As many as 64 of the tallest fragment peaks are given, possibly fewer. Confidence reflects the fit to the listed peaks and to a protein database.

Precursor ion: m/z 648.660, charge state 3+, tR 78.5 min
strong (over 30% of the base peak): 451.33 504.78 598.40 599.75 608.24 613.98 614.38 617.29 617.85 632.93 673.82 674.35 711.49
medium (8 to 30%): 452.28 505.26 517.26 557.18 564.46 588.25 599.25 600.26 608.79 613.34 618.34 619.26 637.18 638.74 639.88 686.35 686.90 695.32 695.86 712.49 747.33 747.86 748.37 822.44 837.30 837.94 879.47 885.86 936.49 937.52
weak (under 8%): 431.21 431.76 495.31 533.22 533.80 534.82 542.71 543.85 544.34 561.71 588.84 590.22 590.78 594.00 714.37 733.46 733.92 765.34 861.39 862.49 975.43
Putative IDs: {"[TMTpro]-QDAQNFGGGFTGWVR": "fairly high"}
Calculated monoisotopic mass: 1942.9610 Da
Backbone bonds with an ion: 7 of 14
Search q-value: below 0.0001
Source protein: Toxin-antitoxin system HicB family antitoxin (KY5_5707, A0A291QH09)
Position in protein: 172-186
Species: Streptomyces formicae
Precursor neutral mass: 1942.958 Da
Order taken from the database: Q1-Q4, F10-T11, G12-R15
Peak identities:
517.26 → y4+
561.71 → b8++
599.75 → y11++
714.37 → b11++
765.34 → y6+
822.44 → y7+
861.39 → b5+
879.47 → y8+
936.49 → y9+

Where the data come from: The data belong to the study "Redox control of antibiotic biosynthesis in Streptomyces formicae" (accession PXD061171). organism=Streptomyces formicae. Recorded for this sample: material: whole-cell biomass; medium: SFM agar; time: 5 days growth. The peptides come from proteins digested with trypsin. The spectra come from Orbitrap Eclipse, and fragmentation was by CID. Low-resolution MS/MS; allow 0.5 m/z on fragment masses.